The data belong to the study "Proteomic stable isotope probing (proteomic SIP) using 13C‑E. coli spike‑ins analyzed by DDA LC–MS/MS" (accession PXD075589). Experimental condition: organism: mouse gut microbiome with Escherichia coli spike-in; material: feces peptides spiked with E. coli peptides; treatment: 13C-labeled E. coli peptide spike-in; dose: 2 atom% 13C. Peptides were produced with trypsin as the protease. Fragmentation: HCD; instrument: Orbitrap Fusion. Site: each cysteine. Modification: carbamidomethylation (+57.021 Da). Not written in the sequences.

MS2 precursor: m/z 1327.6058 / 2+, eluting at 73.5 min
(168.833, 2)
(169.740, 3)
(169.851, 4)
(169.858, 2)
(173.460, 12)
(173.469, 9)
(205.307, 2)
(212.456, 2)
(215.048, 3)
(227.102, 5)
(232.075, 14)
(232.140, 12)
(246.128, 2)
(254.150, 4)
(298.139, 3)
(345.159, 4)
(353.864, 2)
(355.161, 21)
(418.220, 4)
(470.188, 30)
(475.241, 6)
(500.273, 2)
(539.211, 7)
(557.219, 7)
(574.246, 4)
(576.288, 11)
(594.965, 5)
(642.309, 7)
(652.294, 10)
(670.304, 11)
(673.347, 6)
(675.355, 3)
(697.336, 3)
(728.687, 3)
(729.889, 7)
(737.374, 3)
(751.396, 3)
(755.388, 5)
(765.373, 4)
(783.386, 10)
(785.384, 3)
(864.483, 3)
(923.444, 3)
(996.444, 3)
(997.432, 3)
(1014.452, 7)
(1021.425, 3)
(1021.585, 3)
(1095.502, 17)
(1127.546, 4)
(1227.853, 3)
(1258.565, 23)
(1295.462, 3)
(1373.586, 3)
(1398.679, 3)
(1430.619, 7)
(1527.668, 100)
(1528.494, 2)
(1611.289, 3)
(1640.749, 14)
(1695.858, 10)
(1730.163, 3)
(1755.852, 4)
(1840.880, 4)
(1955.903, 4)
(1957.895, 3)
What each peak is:
  232.140 y2
  418.220 y3
  475.241 y4
  576.288 y5
  675.355 y6
  1095.502 y9
  1258.565 y10
  1373.586 y11
  1430.619 y12
  1527.668 y13
  1640.749 y14
  1840.880 y16
  1955.903 y17
  232.075 b2
  345.159 b3
  1014.452 b9
  1127.546 b10
  996.444 b9-H2O
  997.432 b9-NH3
  227.102 internal PE
  355.161 internal PEQ
  470.188 internal PEQD
  557.219 internal PEQDS
  670.304 internal PEQDSL
Putative IDs:
- ACIPEQDSLLPGDYPCYVTGWGR - very strong, 99%
Precursor error: +1.1 ppm
Share of listed intensity explained: 64%
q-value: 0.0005
Cleavage: one end was not made by the enzyme
Order not shown by the fragments: A1-C2, P4-Q6, S8-L9, P15-Y17, G22-R23